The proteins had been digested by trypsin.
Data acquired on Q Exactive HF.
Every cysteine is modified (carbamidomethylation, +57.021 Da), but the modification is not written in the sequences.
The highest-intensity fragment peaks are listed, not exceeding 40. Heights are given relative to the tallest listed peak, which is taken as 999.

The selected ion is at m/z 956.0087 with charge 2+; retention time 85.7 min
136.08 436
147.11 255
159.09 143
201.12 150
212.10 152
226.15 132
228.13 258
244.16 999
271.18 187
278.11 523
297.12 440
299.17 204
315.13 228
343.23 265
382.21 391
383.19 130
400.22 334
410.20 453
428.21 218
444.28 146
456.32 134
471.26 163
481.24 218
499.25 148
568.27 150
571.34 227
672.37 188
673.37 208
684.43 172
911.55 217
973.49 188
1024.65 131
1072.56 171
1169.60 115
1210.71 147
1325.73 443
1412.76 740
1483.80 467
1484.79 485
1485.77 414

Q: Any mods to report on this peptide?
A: Yes. Modification list: deamidation on N8.

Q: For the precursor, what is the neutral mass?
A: Applying (m/z − 1.00728) × 2 yields 1910.003 Da.

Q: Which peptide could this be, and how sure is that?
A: EAGGLASN[Deamidated]GEINILDIVPK (confidence 0.99)

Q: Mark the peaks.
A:
y1 147.11
y2 244.16
y3 343.23
y4 456.32
y5 571.34
y6 684.43
y8 911.55
y9 1024.65
y11 1210.71
y12 1325.73
y13 1412.76
y14 1483.80
b4 315.13
b5 428.21
b6 499.25
y2-H2O 226.15
b4-H2O 297.12
b5-H2O 410.20
b6-H2O 481.24
b7-H2O 568.27
a5 400.22
internal-IN 228.13
internal-AGGL 299.17
y14+i 1484.79